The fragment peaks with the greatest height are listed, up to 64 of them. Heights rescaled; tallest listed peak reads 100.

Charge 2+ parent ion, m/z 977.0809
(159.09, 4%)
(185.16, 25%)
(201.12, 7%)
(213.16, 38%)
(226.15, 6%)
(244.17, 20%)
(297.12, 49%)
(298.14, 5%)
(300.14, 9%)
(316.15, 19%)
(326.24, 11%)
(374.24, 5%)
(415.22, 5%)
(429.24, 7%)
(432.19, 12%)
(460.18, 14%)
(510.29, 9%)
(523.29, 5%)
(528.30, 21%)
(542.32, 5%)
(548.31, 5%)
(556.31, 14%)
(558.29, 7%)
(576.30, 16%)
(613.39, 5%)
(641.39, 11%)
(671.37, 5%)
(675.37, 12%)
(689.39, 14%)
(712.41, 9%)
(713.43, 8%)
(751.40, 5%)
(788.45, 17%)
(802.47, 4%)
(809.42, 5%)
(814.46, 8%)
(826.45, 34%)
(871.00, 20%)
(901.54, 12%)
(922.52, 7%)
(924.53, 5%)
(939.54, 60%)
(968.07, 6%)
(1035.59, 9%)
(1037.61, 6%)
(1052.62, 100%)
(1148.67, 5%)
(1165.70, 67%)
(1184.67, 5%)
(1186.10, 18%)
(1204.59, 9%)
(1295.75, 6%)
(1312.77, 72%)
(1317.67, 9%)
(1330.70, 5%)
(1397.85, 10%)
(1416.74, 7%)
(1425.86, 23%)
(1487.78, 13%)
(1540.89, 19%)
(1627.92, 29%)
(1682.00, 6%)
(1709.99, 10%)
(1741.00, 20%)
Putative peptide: LVLSDLFIIINRPNTPK
Certainty: confident, 99%
Modifications: none | Elemental formula: C91H153N23O24 | Precursor mass error: +0.7 ppm | Backbone bonds with an ion: 12 of 16 | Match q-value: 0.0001 | Taxon: Drosophila melanogaster | Measured neutral mass: 1952.147 Da | Order not shown by the fragments: L1-V2, P13-T15, P16-K17
Fragment assignments: 244.17 y2; 556.31 y5; 712.41 y6; 826.45 y7; 939.54 y8; 1052.62 y9; 1165.70 y10; 1312.77 y11; 1425.86 y12; 713.43 y12 2+; 1540.89 y13; 1627.92 y14; 814.46 y14 2+; 1741.00 y15; 871.00 y15 2+; 213.16 b2; 326.24 b3; 528.30 b5; 641.39 b6; 788.45 b7; 901.54 b8; 1397.85 b12; 1709.99 b15; 226.15 y2-H2O; 809.42 y7-NH3; 922.52 y8-NH3; 1035.59 y9-NH3; 1148.67 y10-NH3; 1295.75 y11-NH3; 510.29 b5-H2O; 185.16 a2; 613.39 a6; 1682.00 a15; 968.07 precursor-H2O 2+; 201.12 int(LS); 298.14 int(LSD-H2O); 316.15 int(LSD); 374.24 int(LFI); 415.22 int(VLSD); 429.24 int(LSDL)

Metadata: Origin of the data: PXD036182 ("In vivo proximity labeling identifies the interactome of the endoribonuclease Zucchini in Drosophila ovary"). The analysed material came from Drosophila melanogaster. Conditions of this sample: material: ovary; genotype: transgenic Zucchini-TurboID; treatment: bait: Zucchini-TurboID; extract: streptavidin-enriched biotinylated peptides. Digested with trypsin. Instrument: Orbitrap Eclipse (fragmentation by HCD).